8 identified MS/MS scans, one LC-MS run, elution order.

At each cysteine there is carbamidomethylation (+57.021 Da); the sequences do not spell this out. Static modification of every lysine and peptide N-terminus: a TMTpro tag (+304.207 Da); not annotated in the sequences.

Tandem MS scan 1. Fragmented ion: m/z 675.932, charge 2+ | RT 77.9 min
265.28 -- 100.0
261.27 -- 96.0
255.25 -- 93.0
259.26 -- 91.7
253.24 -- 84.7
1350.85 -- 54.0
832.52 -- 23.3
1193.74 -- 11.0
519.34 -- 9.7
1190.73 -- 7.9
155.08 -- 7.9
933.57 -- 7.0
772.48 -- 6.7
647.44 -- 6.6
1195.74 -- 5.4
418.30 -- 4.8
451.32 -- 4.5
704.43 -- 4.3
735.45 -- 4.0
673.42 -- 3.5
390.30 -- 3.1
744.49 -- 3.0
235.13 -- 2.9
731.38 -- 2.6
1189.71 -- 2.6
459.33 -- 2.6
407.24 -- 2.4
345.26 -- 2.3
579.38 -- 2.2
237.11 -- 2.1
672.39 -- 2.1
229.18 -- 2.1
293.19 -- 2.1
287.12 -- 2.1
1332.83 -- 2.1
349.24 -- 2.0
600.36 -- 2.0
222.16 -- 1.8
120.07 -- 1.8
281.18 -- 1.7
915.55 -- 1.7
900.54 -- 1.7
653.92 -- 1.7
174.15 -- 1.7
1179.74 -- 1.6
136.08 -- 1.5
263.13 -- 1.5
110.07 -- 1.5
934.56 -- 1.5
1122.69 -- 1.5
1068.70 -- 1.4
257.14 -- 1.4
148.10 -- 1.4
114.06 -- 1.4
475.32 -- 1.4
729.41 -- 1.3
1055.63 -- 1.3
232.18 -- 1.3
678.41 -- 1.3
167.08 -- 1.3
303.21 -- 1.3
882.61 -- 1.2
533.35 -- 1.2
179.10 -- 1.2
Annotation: 451.32 y1; 579.38 y2; 832.52 y5; 933.57 y6; 418.30 b1; 519.34 b2; 673.42 b4; 772.48 b5; 900.54 b6; 915.55 y6-H2O; 390.30 a1; 744.49 a5; 1350.85 precursor
Possible identities:
1. LTPGVQK (probable, 90%)
Elemental formula: C49[13C]14H109N11[15N]4O16
Backbone bonds with an ion: 5 of 6
Organism: Cricetulus griseus
Residues whose order the peaks leave open: P3-G4

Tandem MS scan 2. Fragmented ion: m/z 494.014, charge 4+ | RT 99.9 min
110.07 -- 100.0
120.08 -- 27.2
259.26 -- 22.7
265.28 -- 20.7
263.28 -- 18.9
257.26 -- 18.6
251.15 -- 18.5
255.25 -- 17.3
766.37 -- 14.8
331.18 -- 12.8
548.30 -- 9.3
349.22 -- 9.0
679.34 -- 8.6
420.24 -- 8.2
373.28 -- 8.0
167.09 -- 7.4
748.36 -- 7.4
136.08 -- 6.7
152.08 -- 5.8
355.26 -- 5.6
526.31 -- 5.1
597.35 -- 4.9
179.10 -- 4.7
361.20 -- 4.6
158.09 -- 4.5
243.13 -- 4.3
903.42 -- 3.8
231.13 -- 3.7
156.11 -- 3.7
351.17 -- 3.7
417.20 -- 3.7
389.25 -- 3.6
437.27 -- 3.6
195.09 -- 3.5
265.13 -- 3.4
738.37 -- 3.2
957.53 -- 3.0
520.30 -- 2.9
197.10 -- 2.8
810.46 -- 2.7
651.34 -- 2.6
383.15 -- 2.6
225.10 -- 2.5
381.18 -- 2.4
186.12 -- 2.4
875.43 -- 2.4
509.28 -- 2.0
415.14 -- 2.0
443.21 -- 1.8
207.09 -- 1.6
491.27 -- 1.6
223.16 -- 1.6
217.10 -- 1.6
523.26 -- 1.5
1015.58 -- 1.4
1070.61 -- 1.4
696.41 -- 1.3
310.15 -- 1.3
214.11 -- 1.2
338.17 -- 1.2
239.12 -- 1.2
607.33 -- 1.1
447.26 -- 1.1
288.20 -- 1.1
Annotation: 288.20 y2; 389.25 y3; 526.31 y4; 597.35 y5; 696.41 y6; 810.46 y7; 957.53 y8; 1070.61 y9; 420.24 b1; 548.30 b2; 679.34 b3; 766.37 b4; 903.42 b5; 158.09 y1-NH3; 509.28 y4-NH3; 748.36 b4-H2O; 443.21 b5-H2O++; 520.30 a2; 651.34 a3; 738.37 a4; 875.43 a5; 207.09 internal SH-H2O; 225.10 internal SH; 239.12 internal HT; 110.07 immonium H; 120.08 immonium F
Possible identities:
1. DQMSHLFNVAHTLR (confident, 99%)
Elemental formula: C80[13C]7H138N24[15N]2O24S
Backbone bonds with an ion: 12 of 13
Residues whose order the peaks leave open: L13-R14

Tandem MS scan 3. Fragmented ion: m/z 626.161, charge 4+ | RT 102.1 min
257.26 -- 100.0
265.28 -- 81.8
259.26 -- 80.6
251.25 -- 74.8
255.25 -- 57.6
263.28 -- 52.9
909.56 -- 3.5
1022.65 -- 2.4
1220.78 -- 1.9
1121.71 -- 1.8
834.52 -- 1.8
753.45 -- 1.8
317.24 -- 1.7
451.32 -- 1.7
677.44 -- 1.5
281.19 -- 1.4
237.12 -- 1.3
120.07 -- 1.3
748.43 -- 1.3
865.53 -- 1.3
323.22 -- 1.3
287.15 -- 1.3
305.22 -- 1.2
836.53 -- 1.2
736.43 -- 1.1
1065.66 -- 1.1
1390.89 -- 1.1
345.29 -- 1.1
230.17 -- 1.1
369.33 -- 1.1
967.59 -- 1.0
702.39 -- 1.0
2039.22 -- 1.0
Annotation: 451.32 y1; 909.56 b3; 1022.65 b4; 1121.71 b5; 1220.78 b6; 1390.89 b8
Possible identities:
1. GKDIVVLGVEKK (probable, 90%)
Elemental formula: C90[13C]28H205N19[15N]8O29
Backbone bonds with an ion: 6 of 11
Residues whose order the peaks leave open: G1-D3, L7-G8, V9-K11

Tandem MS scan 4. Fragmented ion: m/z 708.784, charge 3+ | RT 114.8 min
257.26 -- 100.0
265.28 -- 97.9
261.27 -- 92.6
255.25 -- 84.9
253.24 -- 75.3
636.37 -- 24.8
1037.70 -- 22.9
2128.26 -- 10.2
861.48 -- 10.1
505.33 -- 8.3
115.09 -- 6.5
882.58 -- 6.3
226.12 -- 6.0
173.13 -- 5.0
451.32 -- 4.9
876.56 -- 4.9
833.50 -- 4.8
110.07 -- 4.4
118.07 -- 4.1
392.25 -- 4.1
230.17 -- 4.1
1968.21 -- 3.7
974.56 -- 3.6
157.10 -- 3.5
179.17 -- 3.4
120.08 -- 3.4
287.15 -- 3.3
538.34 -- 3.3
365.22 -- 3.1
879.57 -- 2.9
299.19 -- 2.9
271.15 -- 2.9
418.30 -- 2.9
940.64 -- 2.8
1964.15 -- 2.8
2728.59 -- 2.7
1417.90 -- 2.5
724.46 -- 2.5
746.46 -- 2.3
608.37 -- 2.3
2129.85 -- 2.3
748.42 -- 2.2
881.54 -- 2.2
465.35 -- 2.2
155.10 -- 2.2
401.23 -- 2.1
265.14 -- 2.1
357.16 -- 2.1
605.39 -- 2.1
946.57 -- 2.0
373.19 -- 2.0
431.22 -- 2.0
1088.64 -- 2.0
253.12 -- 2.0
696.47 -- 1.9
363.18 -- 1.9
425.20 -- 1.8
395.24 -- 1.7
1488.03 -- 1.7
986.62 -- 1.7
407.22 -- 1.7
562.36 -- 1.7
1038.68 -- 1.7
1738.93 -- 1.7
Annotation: 451.32 y1; 940.64 y3; 1037.70 y4; 696.47 y7++; 392.25 b1; 505.33 b2; 636.37 b3; 861.48 b5; 974.56 b6; 608.37 a3; 946.57 a6
Possible identities:
1. SLMPQIIPGKK (probable, 90%)
Elemental formula: C79[13C]21H173N17[15N]6O23S
Backbone bonds with an ion: 9 of 10
Residues whose order the peaks leave open: G9-K10

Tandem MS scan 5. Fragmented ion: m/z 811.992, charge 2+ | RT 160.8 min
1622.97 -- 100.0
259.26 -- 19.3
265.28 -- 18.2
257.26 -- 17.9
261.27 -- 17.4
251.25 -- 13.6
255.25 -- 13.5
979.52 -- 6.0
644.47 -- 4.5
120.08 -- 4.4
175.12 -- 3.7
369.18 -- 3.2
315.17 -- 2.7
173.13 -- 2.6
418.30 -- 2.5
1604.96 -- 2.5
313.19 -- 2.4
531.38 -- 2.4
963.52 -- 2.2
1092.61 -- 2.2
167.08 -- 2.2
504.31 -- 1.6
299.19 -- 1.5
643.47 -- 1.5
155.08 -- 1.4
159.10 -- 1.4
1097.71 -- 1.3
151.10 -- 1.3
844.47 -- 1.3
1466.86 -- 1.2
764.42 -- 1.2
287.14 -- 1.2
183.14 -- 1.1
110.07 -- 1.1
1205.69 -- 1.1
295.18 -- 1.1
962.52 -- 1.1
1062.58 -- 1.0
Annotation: 175.12 y1; 979.52 y9; 1092.61 y10; 1205.69 y11; 418.30 b1; 531.38 b2; 644.47 b3; 1097.71 b8-H2O; 1622.97 precursor; 120.08 immonium F
Possible identities:
1. ILLPSLSSFVSR (probable, 90%)
Elemental formula: C69[13C]7H128N16[15N]2O20
Backbone bonds with an ion: 4 of 11
Organism: Cricetulus griseus
Residues whose order the peaks leave open: P4-S11

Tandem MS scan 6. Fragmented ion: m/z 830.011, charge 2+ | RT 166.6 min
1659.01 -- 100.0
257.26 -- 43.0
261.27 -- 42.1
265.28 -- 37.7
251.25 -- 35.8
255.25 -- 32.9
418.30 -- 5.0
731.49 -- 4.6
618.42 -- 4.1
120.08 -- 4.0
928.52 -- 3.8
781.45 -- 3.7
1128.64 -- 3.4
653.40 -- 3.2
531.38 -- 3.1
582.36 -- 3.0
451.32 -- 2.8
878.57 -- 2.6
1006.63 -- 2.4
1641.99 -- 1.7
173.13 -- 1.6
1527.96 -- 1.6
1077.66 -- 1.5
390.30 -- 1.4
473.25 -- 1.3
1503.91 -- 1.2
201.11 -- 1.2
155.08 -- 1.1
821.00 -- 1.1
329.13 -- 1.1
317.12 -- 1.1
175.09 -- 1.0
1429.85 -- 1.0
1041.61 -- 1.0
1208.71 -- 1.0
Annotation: 451.32 y1; 582.36 y2; 653.40 y3; 781.45 y4; 928.52 y5; 1041.61 y6; 1128.64 y7; 418.30 b1; 531.38 b2; 618.42 b3; 731.49 b4; 878.57 b5; 1006.63 b6; 1077.66 b7; 1208.71 b8; 390.30 a1; 821.00 precursor-H2O++; 1659.01 precursor; 120.08 immonium F
Possible identities:
1. LISLFQAMK (probable, 90%)
Elemental formula: C65[13C]14H133N13[15N]4O18S
Backbone bonds with an ion: 8 of 8
Residues whose order the peaks leave open: none

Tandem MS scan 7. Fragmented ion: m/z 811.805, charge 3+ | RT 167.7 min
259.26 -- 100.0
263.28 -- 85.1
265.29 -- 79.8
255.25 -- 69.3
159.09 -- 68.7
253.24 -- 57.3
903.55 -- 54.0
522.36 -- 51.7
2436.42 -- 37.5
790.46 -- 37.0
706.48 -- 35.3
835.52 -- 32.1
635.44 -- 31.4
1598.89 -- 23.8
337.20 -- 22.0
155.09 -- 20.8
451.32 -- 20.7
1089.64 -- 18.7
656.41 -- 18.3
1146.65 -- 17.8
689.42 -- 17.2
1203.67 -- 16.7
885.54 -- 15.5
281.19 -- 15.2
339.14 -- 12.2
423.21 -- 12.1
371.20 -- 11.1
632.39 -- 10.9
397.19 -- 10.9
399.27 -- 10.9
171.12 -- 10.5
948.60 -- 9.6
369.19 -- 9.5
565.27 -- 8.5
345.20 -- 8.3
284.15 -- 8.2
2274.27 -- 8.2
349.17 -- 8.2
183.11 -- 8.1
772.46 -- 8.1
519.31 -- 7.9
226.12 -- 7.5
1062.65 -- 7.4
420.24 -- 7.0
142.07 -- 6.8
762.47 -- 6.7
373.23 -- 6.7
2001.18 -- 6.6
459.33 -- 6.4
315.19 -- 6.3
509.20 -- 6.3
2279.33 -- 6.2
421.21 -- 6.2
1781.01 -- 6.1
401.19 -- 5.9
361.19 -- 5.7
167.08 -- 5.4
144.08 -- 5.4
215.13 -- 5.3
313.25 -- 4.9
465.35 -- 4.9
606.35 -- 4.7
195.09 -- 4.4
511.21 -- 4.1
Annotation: 451.32 y1; 522.36 y2; 635.44 y3; 706.48 y4; 835.52 y5; 948.60 y6; 1062.65 y7; 420.24 b1; 519.31 b2; 632.39 b3; 689.42 b4; 790.46 b5; 903.55 b6; 1089.64 b7; 1146.65 b8; 1203.67 b9; 1598.89 b13; 772.46 b5-H2O; 885.54 b6-H2O; 762.47 a5; 159.09 immonium W
Possible identities:
1. DVLGTLWGGPANLEAIAK (confident, 99%)
Elemental formula: C99[13C]14H183N23[15N]4O31
Backbone bonds with an ion: 16 of 17
Residues whose order the peaks leave open: P10-A11

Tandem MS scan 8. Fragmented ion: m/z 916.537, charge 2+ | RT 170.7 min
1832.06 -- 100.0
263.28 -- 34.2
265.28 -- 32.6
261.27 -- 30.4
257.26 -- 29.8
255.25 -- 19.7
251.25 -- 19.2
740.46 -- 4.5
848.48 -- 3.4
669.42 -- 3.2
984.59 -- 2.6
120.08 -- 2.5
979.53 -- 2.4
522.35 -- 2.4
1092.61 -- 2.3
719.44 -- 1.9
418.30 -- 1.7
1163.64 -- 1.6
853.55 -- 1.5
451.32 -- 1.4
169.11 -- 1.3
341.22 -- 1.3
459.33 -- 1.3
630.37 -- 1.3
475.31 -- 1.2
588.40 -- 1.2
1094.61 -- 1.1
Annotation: 451.32 y1; 522.35 y2; 669.42 y3; 740.46 y4; 853.55 y5; 984.59 y6; 418.30 b1; 588.40 b3; 719.44 b4; 848.48 b5; 979.53 b6; 1092.61 b7; 1163.64 b8; 1832.06 precursor; 120.08 immonium F
Possible identities:
1. LGLMEMIAFAK (probable, 90%)
Elemental formula: C72[13C]14H144N14[15N]4O20S2
Backbone bonds with an ion: 9 of 10
Residues whose order the peaks leave open: G2-L3

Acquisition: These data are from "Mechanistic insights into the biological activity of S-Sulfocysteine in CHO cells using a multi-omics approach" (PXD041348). The sample material stems from Cricetulus griseus. Proteins were proteolysed with trypsin. Measurements were performed with timsTOF Pro as the instrument.